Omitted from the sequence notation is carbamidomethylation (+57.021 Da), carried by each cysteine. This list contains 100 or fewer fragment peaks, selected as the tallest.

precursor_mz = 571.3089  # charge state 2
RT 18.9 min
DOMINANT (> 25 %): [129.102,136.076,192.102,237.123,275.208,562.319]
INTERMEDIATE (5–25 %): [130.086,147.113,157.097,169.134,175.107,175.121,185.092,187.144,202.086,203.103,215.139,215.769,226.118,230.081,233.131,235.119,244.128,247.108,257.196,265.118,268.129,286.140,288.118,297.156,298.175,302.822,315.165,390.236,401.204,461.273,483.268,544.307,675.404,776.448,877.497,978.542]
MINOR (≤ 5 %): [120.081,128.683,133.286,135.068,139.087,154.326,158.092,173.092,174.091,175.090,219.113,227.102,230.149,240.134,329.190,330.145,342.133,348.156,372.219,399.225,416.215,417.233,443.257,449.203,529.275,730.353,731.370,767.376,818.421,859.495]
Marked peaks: [(129.102, "y1-H2O"), (130.086, "y1-NH3"), (136.076, "immonium Y"), (147.113, "y1"), (173.092, "internal TA"), (175.107, "internal TT-CO"), (185.092, "internal TT-H2O"), (187.144, "internal TI-CO"), (203.103, "internal TT"), (215.139, "internal TI"), (237.123, "a2"), (244.128, "internal DK"), (247.108, "b2-H2O"), (257.196, "y2-H2O"), (265.118, "b2"), (275.208, "y2"), (288.118, "internal TAD"), (315.165, "internal ADK"), (348.156, "b3-H2O"), (372.219, "y3-H2O"), (390.236, "y3"), (401.204, "internal ITAD"), (416.215, "internal TADK"), (417.233, "internal TTTI"), (443.257, "y4-H2O"), (449.203, "b4-H2O"), (461.273, "y4"), (544.307, "y5-H2O"), (562.319, "y5"), (675.404, "y6"), (776.448, "y7"), (859.495, "y8-H2O"), (877.497, "y8"), (978.542, "y9")]
Match: YTTTITADKK
Conf.: 99%
Modifications: none | Molecular formula: C50H84N12O18 | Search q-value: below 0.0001 | Protein: Aminopeptidase N (pepN, B4EVC1) | Location: 141-150 | Taxon: Proteus mirabilis | Precursor neutral mass: 1140.603 Da | Residues whose order the peaks leave open: none

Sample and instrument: Organisms in this study: Candida albicans and Proteus mirabilis HI4320. Protease used: trypsin. Note that the instrument was Q Exactive HF.